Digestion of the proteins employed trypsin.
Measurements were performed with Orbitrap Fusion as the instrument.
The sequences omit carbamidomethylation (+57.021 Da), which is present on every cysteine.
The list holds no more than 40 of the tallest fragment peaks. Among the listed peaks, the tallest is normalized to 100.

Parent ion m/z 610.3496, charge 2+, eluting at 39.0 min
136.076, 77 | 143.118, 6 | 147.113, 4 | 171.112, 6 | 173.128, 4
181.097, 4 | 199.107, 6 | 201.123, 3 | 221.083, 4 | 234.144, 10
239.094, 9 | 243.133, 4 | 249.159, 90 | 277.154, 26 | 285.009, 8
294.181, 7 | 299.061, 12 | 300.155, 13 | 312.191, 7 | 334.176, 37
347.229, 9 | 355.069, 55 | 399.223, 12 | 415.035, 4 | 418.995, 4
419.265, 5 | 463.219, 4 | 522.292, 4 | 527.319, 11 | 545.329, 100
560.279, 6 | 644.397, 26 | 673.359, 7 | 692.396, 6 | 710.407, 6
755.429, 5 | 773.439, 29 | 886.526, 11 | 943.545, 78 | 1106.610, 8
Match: LYGLEVPTISK
Certainty: good
Other contenders: LYGLEVPTLSK, speculative
Molecular formula: C57H94N12O17; Precursor mass error: -1.1 ppm; Share of listed intensity explained: 82%; Precursor neutral mass: 1218.685 Da; Order not fixed by the main ion series: P7-T8
Peak labels (first sequence): 136.076 is imm Y; 143.118 is int(GL-CO); 147.113 is y1; 171.112 is int(GL); 173.128 is int(IS-CO); 181.097 is int(PT-H2O); 199.107 is int(PT); 201.123 is int(IS); 234.144 is y2; 243.133 is int(LE); 249.159 is a2; 277.154 is b2; 294.181 is int(PTI-H2O); 300.155 is int(GLE); 312.191 is int(PTI); 334.176 is b3; 347.229 is y3; 399.223 is int(GLEV); 463.219 is int(YGLE); 527.319 is y5-H2O; 545.329 is y5; 644.397 is y6; 755.429 is y7-H2O; 773.439 is y7; 886.526 is y8; 943.545 is y9; 1106.610 is y10